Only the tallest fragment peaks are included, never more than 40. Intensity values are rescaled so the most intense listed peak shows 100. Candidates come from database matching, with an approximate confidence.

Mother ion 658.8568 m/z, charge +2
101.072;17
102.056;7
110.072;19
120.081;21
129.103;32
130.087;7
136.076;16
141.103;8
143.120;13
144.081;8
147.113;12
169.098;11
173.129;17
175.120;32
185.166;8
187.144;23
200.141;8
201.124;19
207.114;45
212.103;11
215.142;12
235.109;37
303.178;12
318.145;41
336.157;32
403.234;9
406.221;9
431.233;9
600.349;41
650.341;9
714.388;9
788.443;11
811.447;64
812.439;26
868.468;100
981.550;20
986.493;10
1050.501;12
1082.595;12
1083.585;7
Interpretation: SFTLGPNPTVQR - very strong, 99%
Modifications: none
Calculated mass: 1315.6884 Da
Backbone bonds with an ion: 8 of 11
Taxon: Homo sapiens
Observed mass: 1315.699 Da
Termini: one end was not made by the enzyme
Residues whose order the peaks leave open: S1-F2, P8-V10
Matched peaks: {"101.072": "immonium Q", "120.081": "immonium F", "173.129": "int(TV-CO)", "175.120": "y1", "187.144": "int(TL-CO)", "201.124": "int(TV)", "207.114": "a2", "212.103": "int(PN)", "215.142": "int(TL)", "235.109": "b2", "303.178": "y2", "318.145": "b3-H2O", "336.157": "b3", "406.221": "y7^2+", "431.233": "b4-H2O", "600.349": "y5", "650.341": "precursor-NH3^2+", "714.388": "y6", "811.447": "y7", "868.468": "y8", "981.550": "y9", "1082.595": "y10"}

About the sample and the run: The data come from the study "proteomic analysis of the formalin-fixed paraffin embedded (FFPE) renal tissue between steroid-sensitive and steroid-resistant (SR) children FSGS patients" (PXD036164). Sample source (organism): Homo sapiens. Digested with trypsin. Instrument: Q Exactive HF, HCD.